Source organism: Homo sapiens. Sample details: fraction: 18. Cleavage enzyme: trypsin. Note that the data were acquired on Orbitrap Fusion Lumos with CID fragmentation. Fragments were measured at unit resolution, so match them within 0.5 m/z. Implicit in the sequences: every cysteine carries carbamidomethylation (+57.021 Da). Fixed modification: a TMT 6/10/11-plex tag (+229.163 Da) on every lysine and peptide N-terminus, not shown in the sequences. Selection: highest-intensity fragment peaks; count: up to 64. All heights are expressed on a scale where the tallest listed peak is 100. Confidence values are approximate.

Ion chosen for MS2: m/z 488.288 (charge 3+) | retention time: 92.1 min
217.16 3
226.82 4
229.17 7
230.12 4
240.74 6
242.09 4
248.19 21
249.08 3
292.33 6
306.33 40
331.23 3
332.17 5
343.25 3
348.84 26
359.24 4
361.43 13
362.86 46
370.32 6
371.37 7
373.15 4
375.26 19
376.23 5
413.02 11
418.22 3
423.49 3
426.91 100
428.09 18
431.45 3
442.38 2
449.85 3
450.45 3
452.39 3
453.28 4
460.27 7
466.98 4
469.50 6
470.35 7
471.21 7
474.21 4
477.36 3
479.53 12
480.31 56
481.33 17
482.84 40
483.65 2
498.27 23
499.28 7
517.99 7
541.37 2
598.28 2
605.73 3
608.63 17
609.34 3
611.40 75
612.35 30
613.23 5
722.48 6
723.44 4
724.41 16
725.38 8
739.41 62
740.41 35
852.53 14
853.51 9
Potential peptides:
- LHASTIWHLR (confidence 0.65)
- something unlisted (confidence 0.35)
Neutral mass: 1461.842 Da
Fragment matches: 426.91 is b6^2+ | 611.40 is y4 | 739.41 is b5 | 480.31 is b2 | 362.86 is y5^2+ | 306.33 is y4^2+ | 740.41 is b5 isotope | 612.35 is y4 isotope | 481.33 is b2 isotope | 724.41 is y5 | 852.53 is b6 | 361.43 is b5-H2O^2+ | 413.02 is y6^2+ | 853.51 is b6 isotope | 725.38 is y5 isotope | 370.32 is b5^2+ | 343.25 is b1 | 452.39 is a2